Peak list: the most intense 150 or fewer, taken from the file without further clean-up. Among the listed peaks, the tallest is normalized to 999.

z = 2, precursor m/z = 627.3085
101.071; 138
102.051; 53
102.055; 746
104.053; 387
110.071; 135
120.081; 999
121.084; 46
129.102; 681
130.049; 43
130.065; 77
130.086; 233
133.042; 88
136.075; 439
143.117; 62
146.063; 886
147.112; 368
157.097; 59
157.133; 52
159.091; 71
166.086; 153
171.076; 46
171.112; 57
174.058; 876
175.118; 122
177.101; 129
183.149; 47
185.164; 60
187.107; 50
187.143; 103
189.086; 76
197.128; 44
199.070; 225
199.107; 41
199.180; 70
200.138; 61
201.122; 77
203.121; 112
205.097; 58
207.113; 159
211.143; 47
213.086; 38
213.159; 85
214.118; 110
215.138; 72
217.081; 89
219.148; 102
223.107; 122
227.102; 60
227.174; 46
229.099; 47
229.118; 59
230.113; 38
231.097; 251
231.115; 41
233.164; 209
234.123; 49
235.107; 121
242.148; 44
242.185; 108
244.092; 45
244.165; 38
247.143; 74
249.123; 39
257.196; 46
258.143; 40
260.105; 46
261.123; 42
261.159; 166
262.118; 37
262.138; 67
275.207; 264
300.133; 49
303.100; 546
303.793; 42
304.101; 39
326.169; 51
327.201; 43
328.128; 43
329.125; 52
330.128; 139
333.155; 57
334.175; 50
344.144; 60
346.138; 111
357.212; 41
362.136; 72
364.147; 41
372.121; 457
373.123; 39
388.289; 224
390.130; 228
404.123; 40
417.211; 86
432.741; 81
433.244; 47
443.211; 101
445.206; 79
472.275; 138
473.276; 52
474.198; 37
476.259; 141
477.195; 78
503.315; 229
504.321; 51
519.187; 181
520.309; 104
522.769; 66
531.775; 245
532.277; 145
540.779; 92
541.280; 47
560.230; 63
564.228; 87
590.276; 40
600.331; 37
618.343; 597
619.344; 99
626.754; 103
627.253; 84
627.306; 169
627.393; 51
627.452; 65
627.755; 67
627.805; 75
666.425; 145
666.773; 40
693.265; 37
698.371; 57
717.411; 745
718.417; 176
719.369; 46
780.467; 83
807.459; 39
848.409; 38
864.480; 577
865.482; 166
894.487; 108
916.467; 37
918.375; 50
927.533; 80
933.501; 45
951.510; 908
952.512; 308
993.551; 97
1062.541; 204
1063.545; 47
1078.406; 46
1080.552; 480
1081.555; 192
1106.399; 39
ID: (ac)-MESFVDDLKK
Est. probability: 0.99
Could also be: none close
PTMs: acetylation on the N-terminus
Elemental formula: C55H88N12O19S
Precursor error: +1.2 ppm
Residues whose order the peaks leave open: none
Matched peaks:
- F immonium, 120.081
- y8, 951.510
- a1, 146.063
- b1, 174.058
- E immonium, 102.055
- y6, 717.411
- y1-H2O, 129.102
- y5, 618.343
- y7, 864.480
- b2, 303.100
- y9, 1080.552
- b3-H2O, 372.121
- M immonium, 104.053
- y1, 147.112
- y8 M+1, 952.512
- y2, 275.207
- y9-H2O^2, 531.775
- y1-NH3, 130.086
- y4, 503.315
- b3, 390.130
- internal-ES-H2O, 199.070
- y3, 388.289
- y9-H2O, 1062.541
- y9 M+1, 1081.555
- b4-H2O, 519.187
- y6 M+1, 718.417
- precursor^2, 627.306
- y7 M+1, 865.482
- internal-SF-CO, 207.113
- y9-H2O^2 M+1, 532.277
- y8^2, 476.259
- internal-VDD, 330.128
- internal-SF, 235.107
- internal-ESF-H2O, 346.138
- internal-LK, 242.185
- internal-FV-CO, 219.148
- internal-VDDL, 443.211
- y5 M+1, 619.344
- y9^2, 540.779
- internal-ES, 217.081
- y7^2, 432.741
- internal-FVDD, 477.195
- internal-DL-CO, 201.122
- internal-ES-CO, 189.086
- internal-FV, 247.143
- a3, 362.136
- internal-DDL, 344.144
- internal-DL, 229.118
- y4 M+1, 504.321
- internal-SFV, 334.175
- y9-H2O M+1, 1063.545
- y7^2 M+1, 433.244
- y9^2 M+1, 541.280
- y2-H2O, 257.196
- F immonium M+1, 121.084
- y8-H2O, 933.501
- internal-ESF, 364.147
- internal-DLK, 357.212
- b3-H2O M+1, 373.123
- b2 M+1, 304.101
- y5-H2O, 600.331
Another precursor seems to contribute: VNLFNPPIIAR/2 at m/z 627.37, with y1 175.118, b2 214.118, b3 327.201, y6 666.425, y7 780.467, y8 927.533

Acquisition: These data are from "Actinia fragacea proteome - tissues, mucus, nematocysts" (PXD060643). In terms of species, the sample is from Actinia fragacea. Recorded for this sample: material: nematocysts; extract: SDT buffer protein extract, trypsin digest. Cleavage enzyme: trypsin. Spectrometer: Q Exactive HF.